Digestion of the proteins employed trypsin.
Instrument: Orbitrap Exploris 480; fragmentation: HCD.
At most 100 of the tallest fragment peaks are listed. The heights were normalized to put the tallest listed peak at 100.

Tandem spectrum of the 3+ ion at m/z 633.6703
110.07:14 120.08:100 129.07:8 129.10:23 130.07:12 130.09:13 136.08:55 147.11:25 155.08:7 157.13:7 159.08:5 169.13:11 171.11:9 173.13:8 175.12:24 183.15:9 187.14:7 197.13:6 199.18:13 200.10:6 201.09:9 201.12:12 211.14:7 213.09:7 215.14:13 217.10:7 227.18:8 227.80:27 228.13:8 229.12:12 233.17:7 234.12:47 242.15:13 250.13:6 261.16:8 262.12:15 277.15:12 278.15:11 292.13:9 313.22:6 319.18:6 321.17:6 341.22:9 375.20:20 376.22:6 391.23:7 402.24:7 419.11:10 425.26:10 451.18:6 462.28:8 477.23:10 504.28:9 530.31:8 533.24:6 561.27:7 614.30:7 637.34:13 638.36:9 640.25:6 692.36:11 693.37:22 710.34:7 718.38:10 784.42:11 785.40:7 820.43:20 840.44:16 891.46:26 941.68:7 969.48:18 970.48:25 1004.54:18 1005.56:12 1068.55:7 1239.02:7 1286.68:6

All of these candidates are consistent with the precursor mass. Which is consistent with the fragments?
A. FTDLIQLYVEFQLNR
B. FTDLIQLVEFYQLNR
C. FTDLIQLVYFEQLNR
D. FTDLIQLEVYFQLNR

Option: B; peptide: FTDLIQLVEFYQLNR. The counts of b and y ions that match are 6 for A, 9 for B, 7 for C and 7 for D.

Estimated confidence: 0.99
Assigned peaks: imm. F = 120.08 | imm. Y = 136.08 | y1 = 175.12 | internal QLV = 341.22 | y3 = 402.24 | b4 = 477.23 | y4 = 530.31 | y5 = 693.37 | b6 = 718.38 | y6 = 840.44 | y7 = 969.48 | y8 = 1068.55